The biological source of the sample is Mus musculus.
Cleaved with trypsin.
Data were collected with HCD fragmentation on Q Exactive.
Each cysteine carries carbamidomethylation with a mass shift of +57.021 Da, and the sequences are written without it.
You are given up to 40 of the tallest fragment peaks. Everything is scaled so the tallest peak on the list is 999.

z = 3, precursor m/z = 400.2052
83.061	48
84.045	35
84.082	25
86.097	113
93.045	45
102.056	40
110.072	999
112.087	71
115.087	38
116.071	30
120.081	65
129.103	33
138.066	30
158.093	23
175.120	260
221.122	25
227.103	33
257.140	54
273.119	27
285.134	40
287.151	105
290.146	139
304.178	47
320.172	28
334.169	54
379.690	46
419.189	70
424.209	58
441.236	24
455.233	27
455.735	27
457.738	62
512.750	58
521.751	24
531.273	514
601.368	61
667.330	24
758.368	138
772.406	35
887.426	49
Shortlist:
- HFRPELEDR | firm
Modified residues: none; Chemical formula: C52H79N17O16; Explained intensity: 85%; Cleavages seen: 7 of 8; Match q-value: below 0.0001; Species: Mus musculus; Measured neutral mass: 1197.594 Da; Order not fixed by the main ion series: P4-E5
Peak labels:
83.061	48 unassigned
84.045	35 E-H2O immonium
84.082	25 unassigned
86.097	113 L/I immonium
93.045	45 unassigned
102.056	40 E immonium
110.072	999 H immonium
112.087	71 R-NH3 immonium
115.087	38 unassigned
116.071	30 unassigned
120.081	65 F immonium
129.103	33 unassigned
138.066	30 unassigned
158.093	23 y1-NH3
175.120	260 y1
221.122	25 b3 2+
227.103	33 int(PE)
257.140	54 a2
273.119	27 y2-NH3
285.134	40 b2
287.151	105 unassigned
290.146	139 y2
304.178	47 int(FR)
320.172	28 unassigned
334.169	54 b5 2+
379.690	46 y6 2+
419.189	70 y3
424.209	58 b3-NH3
441.236	24 b3
455.233	27 b7 2+
455.735	27 b7 2+ iso1
457.738	62 y7 2+
512.750	58 b8 2+
521.751	24 unassigned
531.273	514 y8 2+
601.368	61 unassigned
667.330	24 b5
758.368	138 y6
772.406	35 unassigned
887.426	49 unassigned